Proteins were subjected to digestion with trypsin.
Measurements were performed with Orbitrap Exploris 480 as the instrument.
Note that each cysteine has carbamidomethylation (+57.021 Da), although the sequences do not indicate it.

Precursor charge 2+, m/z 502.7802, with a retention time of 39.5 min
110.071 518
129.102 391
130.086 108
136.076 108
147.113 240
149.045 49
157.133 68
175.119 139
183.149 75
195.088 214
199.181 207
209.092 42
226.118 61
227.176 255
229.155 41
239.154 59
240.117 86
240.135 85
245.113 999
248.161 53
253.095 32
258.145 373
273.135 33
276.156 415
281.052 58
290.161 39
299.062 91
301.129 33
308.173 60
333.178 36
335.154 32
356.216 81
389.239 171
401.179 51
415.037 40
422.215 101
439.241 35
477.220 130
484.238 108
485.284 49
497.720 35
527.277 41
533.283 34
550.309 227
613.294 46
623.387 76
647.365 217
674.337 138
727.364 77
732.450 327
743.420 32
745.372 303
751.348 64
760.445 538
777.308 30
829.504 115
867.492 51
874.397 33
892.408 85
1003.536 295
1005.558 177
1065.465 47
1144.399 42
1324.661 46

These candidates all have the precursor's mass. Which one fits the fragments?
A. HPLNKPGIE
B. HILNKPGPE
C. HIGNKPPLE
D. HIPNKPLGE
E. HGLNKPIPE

Option: E; peptide: HGLNKPIPE.

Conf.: firm
Matched peaks: immonium H 110.071, b2 195.088, y2 245.113, b3-H2O 290.161, b3 308.173, b4 422.215, b5-NH3 533.283, b5 550.309, b6 647.365, a7 732.450, b7-NH3 743.420, b7 760.445, y8 867.492